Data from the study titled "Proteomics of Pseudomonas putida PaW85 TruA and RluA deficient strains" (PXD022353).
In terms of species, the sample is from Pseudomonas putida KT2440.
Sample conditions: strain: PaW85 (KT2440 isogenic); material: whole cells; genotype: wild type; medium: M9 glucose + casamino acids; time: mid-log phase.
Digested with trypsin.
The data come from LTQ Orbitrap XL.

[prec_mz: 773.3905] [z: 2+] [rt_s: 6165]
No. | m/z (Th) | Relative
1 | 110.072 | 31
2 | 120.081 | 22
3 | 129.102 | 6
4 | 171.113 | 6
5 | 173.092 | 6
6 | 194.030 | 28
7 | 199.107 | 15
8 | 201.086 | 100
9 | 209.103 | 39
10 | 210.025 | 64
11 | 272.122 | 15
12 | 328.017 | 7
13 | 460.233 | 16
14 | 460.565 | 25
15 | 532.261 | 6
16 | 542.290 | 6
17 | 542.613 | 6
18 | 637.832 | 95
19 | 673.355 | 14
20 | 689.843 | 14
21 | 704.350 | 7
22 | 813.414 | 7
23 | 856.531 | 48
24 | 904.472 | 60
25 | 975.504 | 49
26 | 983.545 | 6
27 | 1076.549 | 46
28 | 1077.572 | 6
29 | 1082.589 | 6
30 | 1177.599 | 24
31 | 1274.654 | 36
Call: AEAPTTASIQNSLDK
Confidence in the match: almost certain
Mods: none | Molecular formula: C64H108N18O26 | Precursor mass error: -1.1 ppm | Matched intensity: 59% | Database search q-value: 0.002 | Source protein: Mechanosensitive channel protein, intermediate (Smaller, MscS-like) conductance, K+ efflux (kefA, Q88CW3) | Species: Pseudomonas putida | Termini: one end was not made by the enzyme
Peaks accounted for: 129.102 -> y(1)-H2O, 171.113 -> int PT-CO, 173.092 -> a(2), 199.107 -> int PT, 201.086 -> b(2), 272.122 -> b(3), 637.832 -> y(12)²⁺, 673.355 -> y(13)²⁺, 704.350 -> y(6), 904.472 -> y(8), 975.504 -> y(9), 1076.549 -> y(10), 1177.599 -> y(11), 1274.654 -> y(12)